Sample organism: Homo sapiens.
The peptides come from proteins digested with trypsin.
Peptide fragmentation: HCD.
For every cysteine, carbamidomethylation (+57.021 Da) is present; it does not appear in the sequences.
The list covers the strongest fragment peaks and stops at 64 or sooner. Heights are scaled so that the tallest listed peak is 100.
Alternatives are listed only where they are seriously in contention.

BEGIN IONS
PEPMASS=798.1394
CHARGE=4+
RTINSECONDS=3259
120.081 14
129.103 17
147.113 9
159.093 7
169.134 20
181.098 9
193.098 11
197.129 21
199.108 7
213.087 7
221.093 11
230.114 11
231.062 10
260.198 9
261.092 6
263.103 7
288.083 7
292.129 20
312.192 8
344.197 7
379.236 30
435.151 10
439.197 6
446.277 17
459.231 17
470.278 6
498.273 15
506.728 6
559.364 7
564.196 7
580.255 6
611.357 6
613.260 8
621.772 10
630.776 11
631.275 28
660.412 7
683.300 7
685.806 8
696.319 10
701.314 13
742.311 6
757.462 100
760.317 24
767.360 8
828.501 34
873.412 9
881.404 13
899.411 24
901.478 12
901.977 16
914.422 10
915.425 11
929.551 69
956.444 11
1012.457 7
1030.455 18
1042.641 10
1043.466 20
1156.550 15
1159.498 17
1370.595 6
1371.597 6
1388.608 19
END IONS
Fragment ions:
  120.081 Imm-F
  129.103 y1-H2O
  147.113 y1
  159.093 Imm-W
  169.134 int PV-CO
  181.098 int PT-H2O
  197.129 int PV
  199.108 int PT
  230.114 int TQ
  231.062 b2
  260.198 y2
  261.092 int ME
  263.103 int FD
  288.083 b3
  312.192 int PTL
  344.197 int PVF
  379.236 y6^2
  435.151 int FDGD
  446.277 y3
  498.273 int PTLW
  506.728 b10-H2O^2
  559.364 y4
  580.255 b11^2
  611.357 int PTLWI
  621.772 b12-H2O^2
  630.776 b12^2
  631.275 int PVFDGD
  660.412 y5
  683.300 b7-H2O
  685.806 b13-H2O^2
  701.314 b7
  757.462 y6
  828.501 y7
  881.404 b9-H2O
  899.411 b9
  901.478 y16^2
  901.977 y16^2 13C
  929.551 y8
  1012.457 b10-H2O
  1030.455 b10
  1042.641 y9
  1159.498 b11
  1370.595 b13-H2O
  1371.597 b13-H2O 13C
  1388.608 b13
Candidate: DDGSKPTPTMETQPVFDGDEITAPTLWIK - firm
Modified residues: none
Precursor mass error: +1.9 ppm
Matched intensity: 76%
Protein's organism: Homo sapiens
Residues whose order the peaks leave open: S4-T7, P8-T9, P14-E20